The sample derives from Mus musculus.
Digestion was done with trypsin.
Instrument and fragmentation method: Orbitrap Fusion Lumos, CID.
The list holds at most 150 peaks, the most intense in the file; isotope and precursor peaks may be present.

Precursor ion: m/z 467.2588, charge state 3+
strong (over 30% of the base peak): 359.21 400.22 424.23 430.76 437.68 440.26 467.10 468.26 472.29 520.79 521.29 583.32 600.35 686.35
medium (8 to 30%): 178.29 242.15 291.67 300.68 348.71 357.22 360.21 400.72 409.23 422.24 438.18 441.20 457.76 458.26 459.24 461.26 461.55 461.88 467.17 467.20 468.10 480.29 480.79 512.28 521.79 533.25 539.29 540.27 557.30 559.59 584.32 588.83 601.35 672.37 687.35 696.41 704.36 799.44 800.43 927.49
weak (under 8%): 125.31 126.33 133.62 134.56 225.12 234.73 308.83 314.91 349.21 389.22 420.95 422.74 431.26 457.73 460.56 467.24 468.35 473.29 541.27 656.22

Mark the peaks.
359.21: y3, 472.29: y4, 600.35: y5, 300.68: y5++, 357.22: y6++, 430.76: y7++, 480.29: y8++, 225.12: b2, 441.20: b4, 540.27: b5, 583.32: y5-NH3, 291.67: y5-H2O++, 696.41: y6-NH3, 348.71: y6-NH3++, 422.24: y7-NH3++, 461.26: prec-H2O+++, 242.15: internal IQ, 389.22: internal FIQ, 349.21: y6-NH3++ iso1, 360.21: y3 iso1, 422.74: y7-NH3++ iso1, 431.26: y7++ iso1, 473.29: y4 iso1, 480.79: y8++ iso1, 541.27: b5 iso1, 584.32: y5-NH3 iso1, 601.35: y5 iso1

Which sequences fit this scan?
1. [-17.0265]-QLSEVFIQLPSR (prob. 0.99)

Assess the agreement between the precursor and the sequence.
The calculated m/z equals 467.2575; accordingly, the error equals +2.8 ppm.

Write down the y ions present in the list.
y3, y4, y5, y6, y7 and y8.